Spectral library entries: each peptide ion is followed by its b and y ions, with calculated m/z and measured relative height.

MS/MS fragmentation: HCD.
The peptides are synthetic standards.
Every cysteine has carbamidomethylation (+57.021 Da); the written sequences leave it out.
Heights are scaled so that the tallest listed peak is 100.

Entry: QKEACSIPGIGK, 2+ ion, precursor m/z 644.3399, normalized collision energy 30
147.1128;8 (y1)
204.1343;29 (y2)
257.1608;3 (b2)
317.2183;5 (y3)
374.2398;6 (y4)
386.2034;7 (b3)
457.2405;1 (b4)
471.2926;100 (y5)
580.3106;8 (y11^2)
584.3766;5 (y6)
671.4086;11 (y7)
817.3873;6 (b7)
831.4393;12 (y8)
902.4764;17 (y9)
1031.5190;24 (y10)
1084.5455;3 (b10)

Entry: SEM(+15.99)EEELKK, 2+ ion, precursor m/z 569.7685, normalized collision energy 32
147.1128;100 (y1)
217.0819;44 (b2)
275.2078;26 (y2)
388.2918;17 (y3)
461.7311;59 (y7^2)
517.3344;16 (y4)
526.2524;12 (y8^2)
646.3770;16 (y5)
775.4196;33 (y6)
922.4550;46 (y7)

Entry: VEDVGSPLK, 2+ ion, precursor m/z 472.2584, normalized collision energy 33
147.1128;21 (y1)
229.1183;42 (b2)
260.1969;11 (y2)
300.6894;1 (y6^2)
344.1452;26 (b3)
357.2496;82 (y3)
444.2816;13 (y4)
501.3031;47 (y5)
600.3715;38 (y6)
715.3985;100 (y7)
844.4411;50 (y8)

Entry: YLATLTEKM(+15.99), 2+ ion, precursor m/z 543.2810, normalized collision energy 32
166.0532;15 (y1)
277.1547;85 (b2)
294.1482;46 (y2)
348.1918;15 (b3)
423.1908;18 (y3)
449.2395;5 (b4)
524.2385;41 (y4)
637.3225;30 (y5)
738.3702;39 (y6)
792.4138;7 (b7)
809.4073;100 (y7)
922.4914;13 (y8)

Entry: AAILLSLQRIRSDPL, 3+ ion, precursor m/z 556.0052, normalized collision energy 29
143.0815;13 (b2)
229.1547;4 (y2)
256.1656;23 (b3)
369.2496;7 (b4)
492.7829;1 (y8^2)
549.3250;4 (y9^2)
592.8409;31 (y10^2)
649.3830;90 (y11^2)
705.9250;100 (y12^2)
719.4304;4 (b13^2)
762.4670;44 (y13^2)
767.9568;2 (b14^2)
797.9856;7 (y14^2)

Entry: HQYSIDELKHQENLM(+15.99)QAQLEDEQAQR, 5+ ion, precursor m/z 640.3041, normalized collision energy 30
175.1190;27 (y1)
251.6402;1 (y4^2)
266.1248;27 (b2)
303.1775;19 (y2)
374.2146;54 (y3)
429.1881;2 (b3)
494.7383;4 (y8^2)
502.2732;54 (y4)
503.5758;2 (b12^3)
516.2201;7 (b4)
541.5901;3 (b13^3)
579.2848;25 (b14^3)
626.3094;3 (b10^2)
628.2966;43 (b15^3)
629.3042;13 (b5)
631.3158;48 (y5)
670.9828;51 (b16^3)
690.3387;8 (b11^2)
694.6618;41 (b17^3)
695.3203;30 (y17^3)
737.3480;24 (b18^3)
738.0186;23 (y18^3)
744.3311;12 (b6)
746.3428;100 (y6)
754.8600;6 (b12^2)
775.7133;4 (y19^3)
811.8815;8 (b13^2)
868.4235;22 (b14^2)
873.3737;14 (b7)
875.3854;55 (y7)
941.9412;19 (b15^2)
986.4578;6 (b8)
988.4694;35 (y8)
1005.9705;6 (b16^2)
1041.4891;9 (b17^2)
1042.4767;7 (y17^2)
1116.5280;9 (y9)

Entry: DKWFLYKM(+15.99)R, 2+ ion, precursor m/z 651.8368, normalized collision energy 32
175.1190;30 (y1)
244.1292;93 (b2)
307.1600;4 (y4^2)
322.1544;14 (y2)
363.7020;4 (y5^2)
430.2085;85 (b3)
437.2362;9 (y6^2)
450.2493;24 (y3)
530.2759;59 (y7^2)
577.2769;28 (b4)
594.3234;39 (y8^2)
613.3126;65 (y4)
690.3610;14 (b5)
726.3967;73 (y5)
853.4243;4 (b6)
873.4651;100 (y6)
981.5193;1 (b7)
1059.5444;53 (y7)

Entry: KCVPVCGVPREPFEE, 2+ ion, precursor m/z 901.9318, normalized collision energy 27
148.0604;1 (y1)
277.1030;2 (y2)
289.1329;27 (b2)
388.2013;95 (b3)
424.1714;1 (y3)
485.2541;6 (b4)
521.2242;11 (y4)
584.3225;9 (b5)
610.2742;1 (y10^2)
641.8234;2 (b11^2)
650.2668;2 (y5)
690.3497;1 (b12^2)
708.3348;33 (y12^2)
744.3531;6 (b6)
757.8690;18 (y13^2)
763.8840;6 (b13^2)
801.3746;3 (b7)
806.3679;3 (y6)
828.4053;24 (b14^2)
837.8843;8 (y14^2)
900.4430;25 (b8)
903.4207;62 (y7)
1002.4891;4 (y8)
1059.5105;21 (y9)
1153.5969;2 (b10)
1219.5413;22 (y10)
1282.6395;5 (b11)
1318.6096;6 (y11)
1415.6624;100 (y12)
1514.7308;8 (y13)
1674.7615;2 (y14)

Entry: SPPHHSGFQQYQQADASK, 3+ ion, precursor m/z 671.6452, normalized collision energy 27
147.1128;15 (y1)
185.0921;38 (b2)
234.1448;8 (y2)
305.1819;20 (y3)
420.2089;12 (y4)
455.7169;12 (y8^2)
488.2252;38 (b9^2)
491.2460;15 (y5)
519.7462;12 (y9^2)
552.2545;73 (b10^2)
556.2626;10 (b5)
619.3046;38 (y6)
633.7861;22 (b11^2)
643.2947;20 (b6)
697.8154;15 (b12^2)
729.3364;10 (y13^2)
747.3632;65 (y7)
761.8447;8 (b13^2)
797.8658;18 (y14^2)
847.3846;22 (b8)
910.4265;52 (y8)
914.9217;100 (y16^2)
975.4431;20 (b9)
1038.4851;30 (y9)
1103.5017;12 (b10)

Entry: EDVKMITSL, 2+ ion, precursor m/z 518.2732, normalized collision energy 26
132.1019;28 (y1)
219.1339;22 (y2)
245.0768;100 (b2)
320.1816;6 (y3)
452.7259;6 (b8^2)
692.4011;6 (y6)
716.3647;6 (b6)
817.4124;6 (b7)
904.4445;11 (b8)

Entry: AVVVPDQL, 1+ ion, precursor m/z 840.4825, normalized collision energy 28
171.1128;1 (b2)
260.1605;4 (y2)
270.1812;20 (b3)
369.2496;9 (b4)
472.2402;100 (y4)
571.3086;12 (y5)
670.3770;2 (y6)
709.3879;3 (b7)